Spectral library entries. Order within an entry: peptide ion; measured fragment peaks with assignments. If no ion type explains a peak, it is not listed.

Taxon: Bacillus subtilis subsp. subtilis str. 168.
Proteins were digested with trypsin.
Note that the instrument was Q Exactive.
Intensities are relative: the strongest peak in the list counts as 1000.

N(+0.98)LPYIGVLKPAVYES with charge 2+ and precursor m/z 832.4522
productMz = 106.051, rel_int = 111, id = y1; productMz = 136.077, rel_int = 1000, id = imm Y;
productMz = 201.126, rel_int = 706, id = a2; productMz = 217.083, rel_int = 686, id = y2-H2O;
productMz = 229.119, rel_int = 314, id = b2; productMz = 268.166, rel_int = 352, id = internal-PAV;
productMz = 270.183, rel_int = 126, id = internal-IGV; productMz = 326.173, rel_int = 350, id = b3;
productMz = 374.210, rel_int = 335, id = internal-LPY; productMz = 398.161, rel_int = 119, id = y3;
productMz = 431.231, rel_int = 279, id = internal-PYIG; productMz = 489.239, rel_int = 254, id = b4;
productMz = 530.299, rel_int = 318, id = internal-PYIGV; productMz = 560.273, rel_int = 193, id = internal-PAVYE;
productMz = 665.321, rel_int = 562, id = y6; productMz = 793.414, rel_int = 171, id = y7;
productMz = 1062.589, rel_int = 906, id = y10
ID confidence: 95%